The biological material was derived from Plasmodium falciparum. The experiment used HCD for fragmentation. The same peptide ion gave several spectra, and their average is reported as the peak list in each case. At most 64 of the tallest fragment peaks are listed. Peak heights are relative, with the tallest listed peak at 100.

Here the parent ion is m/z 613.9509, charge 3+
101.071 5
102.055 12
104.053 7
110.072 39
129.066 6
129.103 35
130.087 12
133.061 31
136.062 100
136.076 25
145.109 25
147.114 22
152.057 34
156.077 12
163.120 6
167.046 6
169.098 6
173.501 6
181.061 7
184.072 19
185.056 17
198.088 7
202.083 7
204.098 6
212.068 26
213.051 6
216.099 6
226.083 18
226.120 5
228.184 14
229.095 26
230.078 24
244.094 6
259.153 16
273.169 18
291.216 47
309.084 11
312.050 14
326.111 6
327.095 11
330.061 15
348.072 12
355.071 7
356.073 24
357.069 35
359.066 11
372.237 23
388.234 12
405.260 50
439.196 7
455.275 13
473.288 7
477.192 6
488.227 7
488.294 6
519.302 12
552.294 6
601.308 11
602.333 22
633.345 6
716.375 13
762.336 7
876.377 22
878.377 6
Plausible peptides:
* (itraq4)-QVTENDDNNNM(ox)NK(itraq4) [secure, 99%]
Modifications: an iTRAQ 4-plex tag on the N-terminus, oxidation on M11 and an iTRAQ 4-plex tag on K13
Formula: C66[13C]6H118N22[15N]2O30S
Share of listed intensity explained: 26%
Fragment annotation: 291.216 y1 +K(itraq4); 405.260 y2 +N; 552.294 y3 +M(ox); 273.169 b1 +(itraq4)-Q; 372.237 b2 +V; 473.288 b3 +T; 602.333 b4 +E; 716.375 b5 +N; 388.234 y2-NH3; 488.294 y3-CH4SO; 439.196 y6-NH3^2; 455.275 b3-H2O; 101.071 imm(Q); 102.055 imm(E); 104.053 imm(M); 145.109 whole tag